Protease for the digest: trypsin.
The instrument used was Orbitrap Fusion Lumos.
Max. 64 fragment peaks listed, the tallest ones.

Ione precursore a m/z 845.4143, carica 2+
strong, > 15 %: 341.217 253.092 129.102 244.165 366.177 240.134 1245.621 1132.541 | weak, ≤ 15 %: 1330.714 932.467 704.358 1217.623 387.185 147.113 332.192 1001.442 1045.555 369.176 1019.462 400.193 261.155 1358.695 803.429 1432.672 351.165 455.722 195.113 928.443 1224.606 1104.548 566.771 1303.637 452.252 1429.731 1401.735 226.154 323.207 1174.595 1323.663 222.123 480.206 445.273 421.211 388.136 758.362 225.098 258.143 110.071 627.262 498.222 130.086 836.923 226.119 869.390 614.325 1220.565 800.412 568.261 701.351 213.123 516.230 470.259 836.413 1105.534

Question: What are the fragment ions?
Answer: y1-H2O at 129.102 | y1-NH3 at 130.086 | y1 at 147.113 | int PP at 195.113 | y2-H2O at 226.154 | b2-H2O at 240.134 | y2 at 244.165 | b2 at 258.143 | y3-H2O at 323.207 | y3 at 341.217 | b3-H2O at 369.176 | b3 at 387.185 | int EEE at 388.136 | y4-H2O at 452.252 | y4 at 470.259 | b4-H2O at 498.222 | b4 at 516.230 | b5-H2O at 627.262 | y6 at 704.358 | b6 at 758.362 | y7 at 803.429 | p-H2O 2+ at 836.413 | b7-H2O at 869.390 | y8 at 932.467 | y9 at 1045.555 | y10 at 1174.595 | b10 at 1220.565 | y11 at 1303.637 | y12 at 1432.672

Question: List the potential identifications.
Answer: EKEEELEVSFEPPK
Confidence: very strong, 99%

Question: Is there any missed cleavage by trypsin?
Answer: 1, after K2.

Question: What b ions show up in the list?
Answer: b2, b3, b4, b6 and b10.

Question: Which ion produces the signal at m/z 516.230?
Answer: The ion observed at m/z 516.230 is b4. It represents the first 4 residues (EKEE), charge 1+.

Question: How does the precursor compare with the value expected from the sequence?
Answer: Calculation gives m/z 845.4145, hence an error of -0.3 ppm.